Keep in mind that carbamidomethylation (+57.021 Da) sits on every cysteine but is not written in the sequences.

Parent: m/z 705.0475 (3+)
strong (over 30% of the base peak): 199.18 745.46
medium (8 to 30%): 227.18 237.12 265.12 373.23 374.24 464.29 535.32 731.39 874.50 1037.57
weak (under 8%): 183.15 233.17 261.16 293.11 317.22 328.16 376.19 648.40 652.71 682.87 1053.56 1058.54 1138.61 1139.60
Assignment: LLFLDEPFTYEPLAFGLK, 0.99
Modifications: none
Elemental formula: C105H153N19O27
Calculated monoisotopic mass: 2112.1183 Da
Precursor mass error: +1.1 ppm
Matched intensity: 91%
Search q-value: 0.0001
Taxon: Pseudomonas putida
Neutral mass: 2112.121 Da
Matched peaks: a2 at 199.18, b2 at 227.18, internal-LF-CO at 233.17, internal-TY-CO at 237.12, internal-LF at 261.16, internal-TY at 265.12, internal-YE at 293.11, y3 at 317.22, y7 2+ at 373.23, b3 at 374.24, internal-FLD at 376.19, y4 at 464.29, y5 at 535.32, y6 at 648.40, y12-H2O 2+ at 682.87, b6 at 731.39, y7 at 745.46, y8 at 874.50, y9 at 1037.57, y10 at 1138.61

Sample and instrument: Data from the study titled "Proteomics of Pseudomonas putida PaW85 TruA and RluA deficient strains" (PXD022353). Organism: Pseudomonas putida KT2440. Recorded for this sample: strain: PaW85 (KT2440 isogenic); material: whole cells; genotype: truA deletion; medium: M9 glucose + casamino acids; time: mid-log phase. The proteins underwent trypsin digestion. MS instrument: LTQ Orbitrap XL.